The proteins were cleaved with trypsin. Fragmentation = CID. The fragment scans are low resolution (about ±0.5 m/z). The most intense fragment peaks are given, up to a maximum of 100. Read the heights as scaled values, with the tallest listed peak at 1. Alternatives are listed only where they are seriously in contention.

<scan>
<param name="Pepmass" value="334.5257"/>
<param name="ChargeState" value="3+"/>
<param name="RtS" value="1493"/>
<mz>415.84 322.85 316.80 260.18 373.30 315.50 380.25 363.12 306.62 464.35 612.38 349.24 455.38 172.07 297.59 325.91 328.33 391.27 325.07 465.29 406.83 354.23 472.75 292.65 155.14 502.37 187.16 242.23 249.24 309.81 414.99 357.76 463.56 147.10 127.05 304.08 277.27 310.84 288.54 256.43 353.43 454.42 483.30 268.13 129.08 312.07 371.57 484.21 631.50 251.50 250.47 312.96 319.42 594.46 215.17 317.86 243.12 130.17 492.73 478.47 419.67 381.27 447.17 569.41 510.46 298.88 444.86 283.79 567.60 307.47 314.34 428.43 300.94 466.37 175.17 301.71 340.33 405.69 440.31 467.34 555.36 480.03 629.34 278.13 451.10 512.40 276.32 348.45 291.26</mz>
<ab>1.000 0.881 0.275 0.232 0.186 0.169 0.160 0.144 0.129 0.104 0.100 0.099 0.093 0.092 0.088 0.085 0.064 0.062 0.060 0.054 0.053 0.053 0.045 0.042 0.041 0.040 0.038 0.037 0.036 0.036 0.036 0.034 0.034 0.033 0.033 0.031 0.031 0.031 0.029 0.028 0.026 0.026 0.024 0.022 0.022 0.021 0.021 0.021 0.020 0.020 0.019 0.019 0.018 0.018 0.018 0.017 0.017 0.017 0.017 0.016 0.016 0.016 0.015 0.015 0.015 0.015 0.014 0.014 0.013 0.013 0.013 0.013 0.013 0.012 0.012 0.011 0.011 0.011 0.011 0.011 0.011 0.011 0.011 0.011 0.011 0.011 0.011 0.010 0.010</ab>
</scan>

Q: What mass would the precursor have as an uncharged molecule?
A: The expression (m/z − 1.00728) × 3 evaluates to 1000.555 Da.

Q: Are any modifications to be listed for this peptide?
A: Negative.

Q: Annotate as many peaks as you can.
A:
- 147.10: y1 +K
- 260.18: y2 +L
- 373.30: y3 +L
- 502.37: y4 +E
- 631.50: y5 +E
- 380.25: y6^2+ +K
- 415.84: y7^2+ +A
- 472.75: y8^2+ +N
- 172.07: b2 +GN
- 315.50: b6^2+ or y8^3+

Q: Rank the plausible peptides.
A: GNAKEELLK
Confidence in the match: confident
Other possibilities: none in contention